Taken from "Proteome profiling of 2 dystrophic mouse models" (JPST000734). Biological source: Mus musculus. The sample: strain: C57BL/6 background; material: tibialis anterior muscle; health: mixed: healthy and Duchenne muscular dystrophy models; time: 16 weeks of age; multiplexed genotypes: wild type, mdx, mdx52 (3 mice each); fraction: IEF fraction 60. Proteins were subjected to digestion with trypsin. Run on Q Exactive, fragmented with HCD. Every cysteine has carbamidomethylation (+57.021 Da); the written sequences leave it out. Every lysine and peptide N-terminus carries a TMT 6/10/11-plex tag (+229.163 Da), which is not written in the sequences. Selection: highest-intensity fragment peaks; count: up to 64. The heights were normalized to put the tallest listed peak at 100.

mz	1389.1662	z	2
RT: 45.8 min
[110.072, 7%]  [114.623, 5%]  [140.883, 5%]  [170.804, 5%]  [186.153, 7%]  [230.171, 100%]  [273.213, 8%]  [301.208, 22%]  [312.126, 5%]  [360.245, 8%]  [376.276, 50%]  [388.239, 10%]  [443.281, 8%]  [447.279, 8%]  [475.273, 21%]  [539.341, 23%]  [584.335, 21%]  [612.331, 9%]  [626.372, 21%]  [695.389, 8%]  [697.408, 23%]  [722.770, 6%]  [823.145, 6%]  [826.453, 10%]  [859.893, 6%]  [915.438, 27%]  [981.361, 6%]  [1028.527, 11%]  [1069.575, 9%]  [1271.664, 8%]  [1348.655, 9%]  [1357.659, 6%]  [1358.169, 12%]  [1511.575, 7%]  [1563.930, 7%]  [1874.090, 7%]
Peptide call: ASSHSTDLM[+15.9949]EAMAMGSVEASYK [uncertain, 50%] or ASSHSTDLMEAM[+15.9949]AMGSVEASYK [uncertain, 40%] or ASSHSTDLMEAMAM[+15.9949]GSVEASYK [outside chance, 5%]
Protein: Isoform M1 of Pyruvate kinase PKM (Pkm, P52480-2); Location: 401-422; Neutral mass: 2776.318 Da
Annotated peaks for the leading candidate:
  110.072 Imm-H
  230.171 tag ion
  273.213 a1
  301.208 b1
  360.245 a2
  376.276 y1
  388.239 b2
  447.279 a3
  475.273 b3
  539.341 y2
  584.335 a4
  612.331 b4
  626.372 y3
  697.408 y4
  826.453 y5
  915.438 b7
  1028.527 b8
  1069.575 y8
  1271.664 y10